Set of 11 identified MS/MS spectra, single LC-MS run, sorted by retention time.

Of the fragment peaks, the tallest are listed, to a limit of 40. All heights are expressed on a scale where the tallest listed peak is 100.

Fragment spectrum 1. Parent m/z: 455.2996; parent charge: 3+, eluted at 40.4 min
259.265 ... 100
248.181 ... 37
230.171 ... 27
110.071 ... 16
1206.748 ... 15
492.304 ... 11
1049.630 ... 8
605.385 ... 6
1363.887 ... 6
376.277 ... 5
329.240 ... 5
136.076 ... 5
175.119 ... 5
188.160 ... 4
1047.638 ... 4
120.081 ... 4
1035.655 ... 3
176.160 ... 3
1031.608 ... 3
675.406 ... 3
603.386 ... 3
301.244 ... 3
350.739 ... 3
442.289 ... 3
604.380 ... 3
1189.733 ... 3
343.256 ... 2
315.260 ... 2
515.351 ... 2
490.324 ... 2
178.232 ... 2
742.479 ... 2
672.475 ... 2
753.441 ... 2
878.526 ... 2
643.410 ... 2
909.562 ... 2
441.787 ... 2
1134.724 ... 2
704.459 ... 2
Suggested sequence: (+229.16)-VYIVQK(+229.16)R, 90%
Molecular formula: C58[13C]8H112N14[15N]2O14
Calculated mass: 1362.8753 Da
Order not fixed by the main ion series: Q5-K6
Peaks accounted for: 175.12 [y1], 1035.66 [y6], 329.24 [b1], 492.30 [b2], 605.39 [b3], 704.46 [b4], 515.35 [y2-NH3], 643.41 [y3-NH3], 742.48 [y4-NH3], 301.24 [a1], 1363.89 [precursor], 136.08 [immonium Y], 230.17 [whole tag]

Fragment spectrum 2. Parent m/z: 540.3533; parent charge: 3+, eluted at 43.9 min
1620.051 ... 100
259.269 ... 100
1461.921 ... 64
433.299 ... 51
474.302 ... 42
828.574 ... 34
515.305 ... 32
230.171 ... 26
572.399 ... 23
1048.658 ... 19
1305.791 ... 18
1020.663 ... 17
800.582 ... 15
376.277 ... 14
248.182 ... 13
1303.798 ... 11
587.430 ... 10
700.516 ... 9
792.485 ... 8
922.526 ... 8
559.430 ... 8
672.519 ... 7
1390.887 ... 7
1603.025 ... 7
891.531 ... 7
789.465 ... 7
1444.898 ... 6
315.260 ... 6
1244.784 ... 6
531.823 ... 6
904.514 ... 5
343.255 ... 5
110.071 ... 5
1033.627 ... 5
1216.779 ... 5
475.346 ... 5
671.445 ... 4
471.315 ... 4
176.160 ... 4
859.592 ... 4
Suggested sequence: (+229.16)-K(+229.16)ALNSLTGK(+229.16), 90%
Molecular formula: C64[13C]12H134N15[15N]3O19
Calculated mass: 1618.0386 Da
Order not fixed by the main ion series: A2-T7
Peaks accounted for: 376.28 [y1], 433.30 [y2], 587.43 [b1], 559.43 [a1], 230.17 [whole tag]

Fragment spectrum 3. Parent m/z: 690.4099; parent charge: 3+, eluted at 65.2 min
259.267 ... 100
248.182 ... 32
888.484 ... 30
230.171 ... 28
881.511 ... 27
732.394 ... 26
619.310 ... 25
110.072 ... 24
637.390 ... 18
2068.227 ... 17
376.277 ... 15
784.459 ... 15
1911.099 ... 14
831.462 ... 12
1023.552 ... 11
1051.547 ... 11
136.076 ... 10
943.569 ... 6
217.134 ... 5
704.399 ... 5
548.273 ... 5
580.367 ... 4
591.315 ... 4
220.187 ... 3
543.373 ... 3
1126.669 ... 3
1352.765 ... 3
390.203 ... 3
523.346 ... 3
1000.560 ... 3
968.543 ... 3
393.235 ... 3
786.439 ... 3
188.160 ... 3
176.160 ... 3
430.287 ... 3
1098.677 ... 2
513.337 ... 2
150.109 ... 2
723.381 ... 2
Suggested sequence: (+229.16)-YFQTK(+229.16)PELLDK(+229.16), 90%
Molecular formula: C89[13C]12H160N17[15N]3O25
Calculated mass: 2068.2177 Da
Order not fixed by the main ion series: F2-K5, P6-E7, L8-D10
Peaks accounted for: 376.28 [y1], 943.57 [y6], 393.24 [b1], 1126.67 [b5], 1352.77 [b7], 1098.68 [a5], 136.08 [immonium Y], 230.17 [whole tag]

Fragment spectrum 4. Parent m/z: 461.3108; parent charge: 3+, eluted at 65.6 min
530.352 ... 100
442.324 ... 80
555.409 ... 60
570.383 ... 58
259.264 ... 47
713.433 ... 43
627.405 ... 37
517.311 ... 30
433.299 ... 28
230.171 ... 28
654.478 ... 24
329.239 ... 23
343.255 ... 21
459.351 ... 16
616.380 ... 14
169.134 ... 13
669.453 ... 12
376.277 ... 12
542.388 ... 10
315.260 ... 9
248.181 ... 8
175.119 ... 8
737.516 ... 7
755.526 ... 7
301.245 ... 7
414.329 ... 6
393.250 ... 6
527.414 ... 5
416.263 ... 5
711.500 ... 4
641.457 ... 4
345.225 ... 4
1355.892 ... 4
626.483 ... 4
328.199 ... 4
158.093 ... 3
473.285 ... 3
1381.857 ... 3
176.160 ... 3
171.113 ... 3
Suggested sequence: (+229.16)-IVLVTPPGK(+229.16), 99%
Molecular formula: C60[13C]8H118N12[15N]2O15
Calculated mass: 1380.9110 Da
Order not fixed by the main ion series: none
Peaks accounted for: 376.28 [y1], 433.30 [y2], 530.35 [y3], 627.41 [y4], 343.26 [b1], 442.32 [b2], 555.41 [b3], 654.48 [b4], 755.53 [b5], 737.52 [b5-H2O], 315.26 [a1], 414.33 [a2], 527.41 [a3], 626.48 [a4], 230.17 [whole tag]

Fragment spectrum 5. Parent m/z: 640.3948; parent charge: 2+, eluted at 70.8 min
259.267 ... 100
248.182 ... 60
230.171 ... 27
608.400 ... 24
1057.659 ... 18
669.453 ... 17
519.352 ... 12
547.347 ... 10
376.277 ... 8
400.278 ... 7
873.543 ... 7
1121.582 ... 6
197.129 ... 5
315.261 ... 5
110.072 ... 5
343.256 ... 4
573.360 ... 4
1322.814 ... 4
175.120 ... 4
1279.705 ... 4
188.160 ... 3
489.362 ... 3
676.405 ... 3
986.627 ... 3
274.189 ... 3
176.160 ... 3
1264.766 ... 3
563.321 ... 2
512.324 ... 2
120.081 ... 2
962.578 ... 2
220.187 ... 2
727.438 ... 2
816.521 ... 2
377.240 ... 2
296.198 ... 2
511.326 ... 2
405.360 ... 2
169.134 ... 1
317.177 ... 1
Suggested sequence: (+229.16)-LGFPM(+15.99)LK(+229.16), 90%
Molecular formula: C55[13C]8H104N10[15N]2O13S
Calculated mass: 1278.7776 Da
Order not fixed by the main ion series: P4-M5
Peaks accounted for: 376.28 [y1], 489.36 [y2], 343.26 [b1], 400.28 [b2], 547.35 [b3], 669.45 [y4-CH4SO], 816.52 [y5-CH4SO], 873.54 [y6-CH4SO], 727.44 [b5-CH4SO], 315.26 [a1], 519.35 [a3], 608.40 [precursor-CH4SO^2], 120.08 [immonium F], 230.17 [whole tag]

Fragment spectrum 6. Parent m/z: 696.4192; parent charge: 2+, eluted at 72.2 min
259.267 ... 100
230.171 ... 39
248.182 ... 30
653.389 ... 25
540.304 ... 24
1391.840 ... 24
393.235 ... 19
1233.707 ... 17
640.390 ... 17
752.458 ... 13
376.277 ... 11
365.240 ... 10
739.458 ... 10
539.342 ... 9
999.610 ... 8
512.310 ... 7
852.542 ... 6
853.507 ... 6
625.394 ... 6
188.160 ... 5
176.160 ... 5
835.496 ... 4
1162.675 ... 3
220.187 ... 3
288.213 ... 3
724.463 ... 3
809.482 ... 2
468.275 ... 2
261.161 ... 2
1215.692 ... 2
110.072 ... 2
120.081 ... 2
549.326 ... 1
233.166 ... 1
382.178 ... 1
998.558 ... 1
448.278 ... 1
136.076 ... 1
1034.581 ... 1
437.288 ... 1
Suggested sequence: (+229.16)-YFLVTYK(+229.16), 99%
Molecular formula: C64[13C]8H108N10[15N]2O15
Calculated mass: 1390.8266 Da
Order not fixed by the main ion series: none
Peaks accounted for: 376.28 [y1], 539.34 [y2], 640.39 [y3], 739.46 [y4], 852.54 [y5], 999.61 [y6], 393.24 [b1], 540.30 [b2], 653.39 [b3], 752.46 [b4], 853.51 [b5], 835.50 [b5-H2O], 998.56 [b6-H2O], 365.24 [a1], 512.31 [a2], 625.39 [a3], 724.46 [a4], 1391.84 [precursor], 233.17 [FL-CO internal], 261.16 [FL internal], 120.08 [immonium F], 136.08 [immonium Y], 230.17 [whole tag]

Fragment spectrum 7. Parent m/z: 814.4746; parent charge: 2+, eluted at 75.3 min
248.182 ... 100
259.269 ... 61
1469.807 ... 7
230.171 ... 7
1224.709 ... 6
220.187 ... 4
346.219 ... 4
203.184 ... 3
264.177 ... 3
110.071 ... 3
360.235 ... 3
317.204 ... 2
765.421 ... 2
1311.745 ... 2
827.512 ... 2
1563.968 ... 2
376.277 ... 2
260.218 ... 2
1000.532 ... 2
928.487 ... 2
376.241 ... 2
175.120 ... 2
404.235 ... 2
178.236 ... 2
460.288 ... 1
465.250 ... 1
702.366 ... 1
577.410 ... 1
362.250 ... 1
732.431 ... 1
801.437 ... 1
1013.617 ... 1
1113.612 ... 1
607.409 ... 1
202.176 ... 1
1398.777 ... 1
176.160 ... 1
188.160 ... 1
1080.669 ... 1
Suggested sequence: (+229.16)-SSPNSVAGALAGVLR, 90%
Molecular formula: C67[13C]4H123N20[15N]O22
Calculated mass: 1626.9256 Da
Order not fixed by the main ion series: P3-N4, A7-A9, A11-L14
Peaks accounted for: 175.12 [y1], 827.51 [y9], 1013.62 [y11], 1224.71 [y13], 1311.75 [y14], 317.20 [b1], 404.24 [b2], 702.37 [b5], 801.44 [b6], 1000.53 [b9], 1113.61 [b10], 376.24 [a2], 230.17 [whole tag]

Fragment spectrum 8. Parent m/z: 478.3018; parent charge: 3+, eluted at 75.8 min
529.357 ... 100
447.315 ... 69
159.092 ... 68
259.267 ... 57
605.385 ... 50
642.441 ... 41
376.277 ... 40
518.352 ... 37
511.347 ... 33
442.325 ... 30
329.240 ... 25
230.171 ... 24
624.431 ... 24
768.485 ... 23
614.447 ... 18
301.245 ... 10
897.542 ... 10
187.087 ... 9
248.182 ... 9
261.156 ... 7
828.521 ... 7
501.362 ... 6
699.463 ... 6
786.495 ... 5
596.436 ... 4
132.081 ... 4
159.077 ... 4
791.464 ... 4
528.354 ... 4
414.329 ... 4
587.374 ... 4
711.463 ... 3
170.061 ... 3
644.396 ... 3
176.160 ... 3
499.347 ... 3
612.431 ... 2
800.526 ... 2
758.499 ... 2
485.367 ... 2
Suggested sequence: (+229.16)-VISIWSAAK(+229.16), 99%
Molecular formula: C62[13C]8H115N13[15N]2O16
Calculated mass: 1431.8855 Da
Order not fixed by the main ion series: none
Peaks accounted for: 376.28 [y1], 447.32 [y2], 518.35 [y3], 605.39 [y4], 791.46 [y5], 329.24 [b1], 442.33 [b2], 529.36 [b3], 642.44 [b4], 828.52 [b5], 587.37 [y4-H2O], 511.35 [b3-H2O], 624.43 [b4-H2O], 897.54 [b6-H2O], 301.25 [a1], 414.33 [a2], 501.36 [a3], 614.45 [a4], 800.53 [a5], 159.08 [SA internal], 159.09 [immonium W], 230.17 [whole tag]

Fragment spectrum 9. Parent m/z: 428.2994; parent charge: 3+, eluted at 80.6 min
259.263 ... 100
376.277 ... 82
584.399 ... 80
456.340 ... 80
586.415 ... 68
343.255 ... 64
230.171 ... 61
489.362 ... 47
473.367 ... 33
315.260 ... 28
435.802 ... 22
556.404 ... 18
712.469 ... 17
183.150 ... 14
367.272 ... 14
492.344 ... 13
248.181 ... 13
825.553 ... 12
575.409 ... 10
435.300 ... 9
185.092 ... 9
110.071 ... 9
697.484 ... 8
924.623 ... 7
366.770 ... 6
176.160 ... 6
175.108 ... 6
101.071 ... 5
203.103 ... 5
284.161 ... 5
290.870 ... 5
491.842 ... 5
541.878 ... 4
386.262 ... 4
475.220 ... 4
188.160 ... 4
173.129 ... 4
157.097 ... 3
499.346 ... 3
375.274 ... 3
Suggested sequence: (+229.16)-ILQLPIK(+229.16), 99%
Molecular formula: C56[13C]8H113N11[15N]2O13
Calculated mass: 1281.8790 Da
Order not fixed by the main ion series: none
Peaks accounted for: 376.28 [y1], 489.36 [y2], 586.42 [y3], 343.26 [b1], 456.34 [b2], 584.40 [b3], 697.48 [b4], 315.26 [a1], 556.40 [a3], 101.07 [immonium Q], 230.17 [whole tag]

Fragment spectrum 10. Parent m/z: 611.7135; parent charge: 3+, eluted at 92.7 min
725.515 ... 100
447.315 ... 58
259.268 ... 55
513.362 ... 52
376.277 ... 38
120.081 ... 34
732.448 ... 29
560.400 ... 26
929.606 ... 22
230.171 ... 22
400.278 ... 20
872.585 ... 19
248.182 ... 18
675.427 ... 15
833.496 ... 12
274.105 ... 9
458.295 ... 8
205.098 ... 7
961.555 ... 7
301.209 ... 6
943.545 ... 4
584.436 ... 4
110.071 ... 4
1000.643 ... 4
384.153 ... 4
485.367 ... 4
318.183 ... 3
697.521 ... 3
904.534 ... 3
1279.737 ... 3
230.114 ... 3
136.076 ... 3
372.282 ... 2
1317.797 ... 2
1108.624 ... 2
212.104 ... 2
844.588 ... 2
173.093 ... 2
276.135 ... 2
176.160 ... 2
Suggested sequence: (+229.16)-AVIVIFGATGDLAK(+229.16), 99%
Molecular formula: C80[13C]8H147N17[15N]2O22
Calculated mass: 1832.1177 Da
Order not fixed by the main ion series: V4-I5
Peaks accounted for: 376.28 [y1], 447.32 [y2], 560.40 [y3], 675.43 [y4], 732.45 [y5], 833.50 [y6], 904.53 [y7], 961.56 [y8], 1108.62 [y9], 301.21 [b1], 400.28 [b2], 513.36 [b3], 725.52 [b5], 872.59 [b6], 929.61 [b7], 1000.64 [b8], 943.55 [y8-H2O], 372.28 [a2], 485.37 [a3], 697.52 [a5], 844.59 [a6], 173.09 [AT internal], 205.10 [FG internal], 212.10 [GAT-H2O internal], 230.11 [GAT internal], 274.11 [TGD internal], 276.14 [FGA internal], 318.18 [IFG internal], 120.08 [immonium F], 230.17 [whole tag]

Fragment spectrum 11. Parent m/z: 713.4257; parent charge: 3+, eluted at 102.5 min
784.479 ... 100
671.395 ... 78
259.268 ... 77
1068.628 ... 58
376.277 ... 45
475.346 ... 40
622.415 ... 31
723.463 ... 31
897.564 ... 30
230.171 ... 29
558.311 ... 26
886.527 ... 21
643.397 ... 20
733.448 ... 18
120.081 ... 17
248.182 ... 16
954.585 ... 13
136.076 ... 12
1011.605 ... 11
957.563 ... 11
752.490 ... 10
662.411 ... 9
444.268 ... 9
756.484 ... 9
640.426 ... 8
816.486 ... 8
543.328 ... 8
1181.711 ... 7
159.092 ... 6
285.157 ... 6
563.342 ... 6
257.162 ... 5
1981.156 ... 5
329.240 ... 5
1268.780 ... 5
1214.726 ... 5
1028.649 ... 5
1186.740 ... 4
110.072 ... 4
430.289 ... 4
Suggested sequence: (+229.16)-VDNLIIGGGLAYTFVK(+229.16), 99%
Molecular formula: C95[13C]8H166N20[15N]2O26
Calculated mass: 2137.2553 Da
Order not fixed by the main ion series: none
Peaks accounted for: 376.28 [y1], 475.35 [y2], 622.42 [y3], 723.46 [y4], 886.53 [y5], 957.56 [y6], 329.24 [b1], 444.27 [b2], 558.31 [b3], 671.40 [b4], 784.48 [b5], 897.56 [b6], 954.59 [b7], 1011.61 [b8], 1068.63 [b9], 1181.71 [b10], 643.40 [a4], 756.48 [a5], 285.16 [IGGG internal], 120.08 [immonium F], 136.08 [immonium Y], 230.17 [whole tag]
Probable second peptide in the scan: (+229.16)-YGLVAFASSLDQIGPITR (3+), giving 543.33 [y5], 563.34 [b3], 662.41 [b4], 733.45 [b5]

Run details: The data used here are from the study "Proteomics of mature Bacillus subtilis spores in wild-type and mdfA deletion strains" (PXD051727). This one is from Bacillus subtilis PY79. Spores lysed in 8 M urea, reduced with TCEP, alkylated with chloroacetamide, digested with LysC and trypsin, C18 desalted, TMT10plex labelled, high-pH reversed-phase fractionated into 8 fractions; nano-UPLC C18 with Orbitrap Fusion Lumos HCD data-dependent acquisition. Experimental condition: strain: PY79; material: mature spores; extract: high pH reversed-phase peptide fraction; fraction: 8. Protease for the digest: trypsin.